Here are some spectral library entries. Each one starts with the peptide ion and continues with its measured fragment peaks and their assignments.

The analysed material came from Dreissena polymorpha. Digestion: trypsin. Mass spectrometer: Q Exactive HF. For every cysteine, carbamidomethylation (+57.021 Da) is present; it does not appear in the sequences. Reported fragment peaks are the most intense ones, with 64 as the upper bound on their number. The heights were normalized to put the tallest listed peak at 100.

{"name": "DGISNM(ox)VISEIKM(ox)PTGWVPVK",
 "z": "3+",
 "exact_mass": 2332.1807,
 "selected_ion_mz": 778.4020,
 "mz_values": [169.1334,173.0553,197.1282,199.1080,201.1231,202.0823,217.0818,219.1165,221.1285,227.1026,240.1344,242.1859,246.1802,249.1238,258.1467,262.0851,267.1476,285.1200,286.1397,312.1560,325.2241,330.1652,339.1669,343.2336,349.1168,355.1599,360.1958,361.1519,442.2056,442.3056,448.1844,452.1772,470.1877,541.2805,561.2700,617.2205,618.3224,685.4047,688.3091,689.3290,712.9010,744.4026,752.4055,768.9371,800.9381,816.4103,883.5050,890.4261,960.5312,966.5438,967.5351,992.5383,1008.5361,1009.5364,1024.5328,1030.5353,1081.5607,1094.6376,1138.5930,1145.5607,1158.6240,1235.6614,1423.7954,1487.7821],
 "intensity_values": [19,8,15,5,7,6,5,5,19,7,6,6,8,15,12,11,5,5,10,4,4,6,4,100,18,6,4,6,5,11,12,5,4,9,6,7,8,7,6,4,5,8,8,6,6,11,41,5,5,14,5,8,4,4,4,13,6,10,5,5,7,8,10,8],
 "ann": ["internal VP-CO","b2+","internal VP","internal PT","internal IS","internal SN","internal SE","","","","","internal IK","y2+","","a3+","internal NM(ox)","","","b3+","internal ISE-H2O","y3-H2O+","internal ISE","","y3+","internal SNM(ox)","b4-H2O+","internal M(ox)VI","internal NM(ox)V","internal PTGW","y4+","internal SNM(ox)V","","b5-NH3+","internal PTGWV","","b6-NH3+","","y6+","","","","y13++","","y14-CH4SO++","y14++","","y8+","","","y9-CH4SO+","","","","","y18++","y9+","","y10-CH4SO+","","","y10+","","y13-CH4SO+","y13+"]}
Match probability: 99%

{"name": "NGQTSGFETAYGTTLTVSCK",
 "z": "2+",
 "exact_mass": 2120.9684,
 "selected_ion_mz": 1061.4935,
 "mz_values": [147.1129,172.0715,185.0919,189.0982,204.0862,212.1023,212.8626,213.0863,224.0668,230.1142,248.0702,266.0760,269.1251,282.1194,283.1030,287.1353,300.1302,307.1428,339.1314,356.1566,366.1401,367.1242,383.1658,384.1505,394.1749,401.1787,402.2451,435.1629,436.1478,452.1887,453.1725,470.1996,492.1811,493.1687,493.2436,504.2074,510.1943,511.1860,527.2199,528.2139,594.2919,657.2665,658.2650,674.2824,675.2771,707.3782,708.3712,804.3300,808.4232,821.3434,909.4670,948.4774,966.4924,1129.5562,1200.5929,1301.6371,1412.6666,1430.6831,1577.7474,1616.7657,1634.7623,1704.7985,1721.8206,1822.8739],
 "intensity_values": [12,18,5,13,17,5,17,9,5,9,16,22,4,10,31,9,60,37,5,8,13,5,10,18,100,21,4,13,8,5,13,5,5,8,41,9,11,5,10,5,73,5,9,9,5,26,5,4,31,4,21,9,81,73,42,60,9,39,18,4,31,5,23,20],
 "ann": ["y1+","b2+","","","","internal QT-H2O","","","","internal QT","internal SC","","internal GQT-H2O","b3-H2O+","b3-NH3+","internal GQT","b3+","y2+","","","","","b4-H2O+","b4-NH3+","y3+","b4+","","","","","","b5-H2O+","","","y4+","","","","b6-H2O+","","y5+","","","b7-H2O+","b7-NH3+","y6+","","","y7+","b8+","y8+","y9-H2O+","y9+","y10+","y11+","y12+","y13-H2O+","y13+","y14+","y15-H2O+","y15+","","",""]}
Match probability: 99%

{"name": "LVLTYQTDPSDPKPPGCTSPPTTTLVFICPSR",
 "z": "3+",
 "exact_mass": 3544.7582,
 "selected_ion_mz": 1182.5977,
 "mz_values": [254.1495,265.1177,292.1294,296.1969,300.1192,314.2074,326.2435,341.1815,345.1397,359.2042,360.1899,366.1399,393.1760,409.2817,427.2920,459.2635,506.2581,508.2036,519.2350,525.2691,572.3419,582.2322,590.3553,600.2466,609.2495,632.3149,722.3377,744.8987,779.3865,807.3594,825.3898,878.4556,934.4890,991.5461,992.5358,1044.5170,1092.5797,1106.5026,1108.5525,1124.4995,1148.5963,1157.0990,1193.6519,1194.6105,1215.5835,1234.2412,1234.5748,1294.6606,1306.6448,1364.1636,1391.7361,1414.6682,1470.7107,1488.7898,1560.7520,1561.2344,1575.8318,1676.8627,1850.8271,1851.3494,1990.9849,2088.0293,2313.2363,2314.1538],
 "intensity_values": [4,5,12,5,5,4,10,4,4,7,8,6,6,14,10,8,6,5,16,12,9,4,4,5,5,6,6,40,21,6,14,13,6,7,4,100,9,3,5,7,5,61,7,4,3,3,11,4,17,5,20,4,5,43,4,3,11,5,4,10,9,25,3,5],
 "ann": ["","internal TY","internal YQ","internal VLT-H2O","internal DPS","internal VLT","b3+","internal DPK","internal QTD","y3+","","","internal TYQ","b4-H2O+","b4+","","internal LTYQ","internal YQTD","y4+","internal PSDPK","b5-H2O+","","b5+","internal PPGCTS","","y5+","","y13++","y6+","","","y7+","b8+","y8+","","y19++","y9+","","y20++","","","y21++","","","b11-H2O+","","","","y24++","y25++","y12+","y26++","","y13+","","","y14+","y15+","","","y18+","y19+","",""]}
Match probability: 99%

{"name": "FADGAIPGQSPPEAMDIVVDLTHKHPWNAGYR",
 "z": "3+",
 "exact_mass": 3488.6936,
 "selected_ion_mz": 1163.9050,
 "mz_values": [242.1503,244.0930,270.1091,276.1349,283.1405,287.1751,297.1197,315.1301,334.1400,352.1602,357.1764,370.1724,391.1597,395.2003,417.1763,428.2145,434.2040,444.1889,459.2242,462.1987,467.2249,504.2462,530.2628,547.2883,575.2812,641.2603,693.3195,764.3572,849.4318,853.4130,863.4168,953.5067,967.1445,972.4861,1000.4758,1010.4213,1067.5123,1112.5646,1128.5710,1222.5780,1225.1086,1265.6324,1273.6337,1317.1538,1366.6758,1409.7512,1410.1874,1436.6812,1449.2148,1449.7111,1458.2214,1462.6812,1463.6667,1479.7631,1546.7960,1594.7878,1693.8665,1792.9548,1793.9280,1906.0150,1915.9883,1916.9543,2022.0287,2035.0084],
 "intensity_values": [11,32,9,7,19,8,11,24,23,10,12,23,21,7,19,14,27,14,10,63,8,8,22,23,17,12,8,7,18,7,97,9,7,13,68,17,12,10,22,7,15,30,68,21,14,8,11,16,10,28,100,9,11,39,8,19,13,13,11,18,10,11,7,12],
 "ann": ["internal GAI","internal ADG","","","internal PGQ","","","internal ADGA","b3+","","internal DGAI","internal PGQS","b4+","y3+","","","a5+","b5-H2O+","internal MDIV","b5+","internal DLTH","","","a6+","b6+","internal PPEAMD","","","","","y7+","y16++","","","y8+","","","","y9+","","y21++","y10+","y22++","y23++","y11+","","","","y26-H2O++","y26-NH3++","y26++","","","y12+","","y13+","y14+","","","y16+","","","",""]}
Match probability: 99%

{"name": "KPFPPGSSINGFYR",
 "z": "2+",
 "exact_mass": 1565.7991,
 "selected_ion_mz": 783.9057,
 "mz_values": [110.0718,120.0812,126.0547,129.1023,130.0870,136.0759,138.0548,155.0815,158.0921,165.1389,175.1186,201.1225,204.0865,208.1440,209.1284,217.1339,224.6447,226.1553,228.1333,245.1282,291.0246,323.2074,338.1855,355.1666,355.2127,356.2060,373.2232,452.2639,542.2708,549.2747,549.7670,597.7991,598.2949,645.3168,656.3135,657.3016,774.8791,775.8920,857.4164,1000.4821,1001.4700,1038.4830,1097.5332,1098.5236,1099.5421,1176.5999,1177.5863,1178.5736,1194.5825,1195.5808,1341.6482,1342.6392,1438.6884,1439.7212],
 "intensity_values": [20,17,4,33,3,18,4,3,4,5,19,4,4,4,6,23,3,25,5,15,3,4,27,4,65,14,36,5,48,16,19,72,100,13,6,5,22,17,4,13,6,6,45,46,21,6,10,5,53,77,13,23,5,6],
 "ann": ["","F immonium","","","","Y immonium","","internal PG","y1-NH3+","","y1+","internal SI","","b2-H2O+","b2-NH3+","internal PF-CO","","b2+","internal IN","internal PF","","","y2+","","b3-H2O+","","b3+","b4-H2O+","y4+","y10++","","y11++","","","y5+","","","","","y9+","","","y10+","","","","","","y11+","y11+ M+1","y12+","","y13+",""]}
Match probability: 99%